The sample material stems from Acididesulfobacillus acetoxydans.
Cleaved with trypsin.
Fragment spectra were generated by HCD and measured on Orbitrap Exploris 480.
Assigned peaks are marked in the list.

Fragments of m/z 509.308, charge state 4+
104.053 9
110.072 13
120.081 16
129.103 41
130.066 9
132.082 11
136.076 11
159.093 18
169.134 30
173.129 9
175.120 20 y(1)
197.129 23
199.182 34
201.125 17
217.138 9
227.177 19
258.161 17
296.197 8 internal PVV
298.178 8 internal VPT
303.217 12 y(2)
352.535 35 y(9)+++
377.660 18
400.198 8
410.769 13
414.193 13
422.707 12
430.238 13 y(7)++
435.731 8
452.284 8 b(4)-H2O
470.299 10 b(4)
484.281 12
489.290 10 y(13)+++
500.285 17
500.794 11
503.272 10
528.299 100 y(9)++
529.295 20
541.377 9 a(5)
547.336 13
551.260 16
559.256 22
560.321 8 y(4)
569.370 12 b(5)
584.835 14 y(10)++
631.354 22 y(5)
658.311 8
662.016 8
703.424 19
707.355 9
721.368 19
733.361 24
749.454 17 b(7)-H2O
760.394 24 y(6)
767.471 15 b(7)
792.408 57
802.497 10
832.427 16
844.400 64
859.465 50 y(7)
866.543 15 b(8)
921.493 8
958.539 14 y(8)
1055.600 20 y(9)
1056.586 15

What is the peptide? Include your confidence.
1. IKDIVPTVLPVVEAQEKR	0.99

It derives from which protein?
Lambda repressor-like, DNA-binding domain protein (DEACI_1504, A0A8S0WYM4), residues 38 to 55.

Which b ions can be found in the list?
b4, b5, b7 and b8.